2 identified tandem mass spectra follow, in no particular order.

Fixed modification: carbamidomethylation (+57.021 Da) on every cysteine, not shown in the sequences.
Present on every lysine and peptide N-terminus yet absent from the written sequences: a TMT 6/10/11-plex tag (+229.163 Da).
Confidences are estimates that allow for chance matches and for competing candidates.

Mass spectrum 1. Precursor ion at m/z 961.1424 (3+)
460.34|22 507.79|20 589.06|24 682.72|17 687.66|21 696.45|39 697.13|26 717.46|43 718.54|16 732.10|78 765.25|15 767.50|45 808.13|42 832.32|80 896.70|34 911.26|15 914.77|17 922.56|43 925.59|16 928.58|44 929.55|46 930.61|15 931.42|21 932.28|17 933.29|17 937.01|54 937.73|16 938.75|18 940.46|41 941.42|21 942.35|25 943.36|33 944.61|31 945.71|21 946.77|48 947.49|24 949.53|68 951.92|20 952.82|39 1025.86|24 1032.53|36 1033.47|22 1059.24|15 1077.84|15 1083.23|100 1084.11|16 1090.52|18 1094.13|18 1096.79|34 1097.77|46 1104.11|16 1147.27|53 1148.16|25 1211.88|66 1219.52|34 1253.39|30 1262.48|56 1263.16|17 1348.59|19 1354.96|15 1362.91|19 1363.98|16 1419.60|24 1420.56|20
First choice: SKLPEYSQAAEEEEDQETPSR
Probability correct: 99%
Calculated mass: 2880.4031 Da
Error: +0.8 ppm
Explained intensity: 40%
Observed mass: 2880.405 Da
Ion assignments: 460.34: y4 | 589.06: b6 2+ or y5 | 696.45: b8 2+ | 717.46: y6 | 718.54: y6 isotope | 732.10: b9 2+ | 767.50: b10 2+ | 832.32: y7 | 896.70: b12 2+ | 1025.86: b14 2+ | 1083.23: b15 2+ | 1090.52: y9 | 1147.27: b16 2+ | 1211.88: b17 2+ | 1219.52: y10 | 1262.48: b18 2+ | 1348.59: y11 | 1419.60: y12 | 1420.56: y12 isotope

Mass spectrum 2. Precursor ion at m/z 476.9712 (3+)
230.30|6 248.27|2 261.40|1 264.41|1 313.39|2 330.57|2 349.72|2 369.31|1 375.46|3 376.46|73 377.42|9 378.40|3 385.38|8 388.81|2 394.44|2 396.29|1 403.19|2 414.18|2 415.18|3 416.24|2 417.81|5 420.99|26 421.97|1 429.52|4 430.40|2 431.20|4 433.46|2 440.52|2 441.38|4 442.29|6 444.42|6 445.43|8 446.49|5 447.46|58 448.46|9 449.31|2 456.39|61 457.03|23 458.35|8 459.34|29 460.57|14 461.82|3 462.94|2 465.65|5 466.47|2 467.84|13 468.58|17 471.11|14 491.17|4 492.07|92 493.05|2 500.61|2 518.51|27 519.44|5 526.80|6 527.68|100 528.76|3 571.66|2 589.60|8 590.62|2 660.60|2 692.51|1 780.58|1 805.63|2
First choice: AAIAAAAAAAAK
Probability correct: 90%
Calculated mass: 1427.8866 Da
Error: +3.6 ppm
Explained intensity: 68%
Observed mass: 1427.892 Da
Ion assignments: 376.46: y1 | 377.42: y1 isotope | 385.38: b7 2+ | 420.99: b8 2+ | 447.46: y2 | 448.46: y2 isotope | 456.39: b9 2+ | 471.11: prec-H2O 3+ | 492.07: b10 2+ | 518.51: y3 | 519.44: y3 isotope | 527.68: b11 2+ | 589.60: y4 | 590.62: y4 isotope

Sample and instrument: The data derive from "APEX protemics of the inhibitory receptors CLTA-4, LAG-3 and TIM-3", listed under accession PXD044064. The origin of the sample is Mus musculus. Peptides were produced with trypsin as the protease. Mass spectrometer Orbitrap Fusion, fragmentation CID. Expect fragment mass errors of up to 0.5 m/z.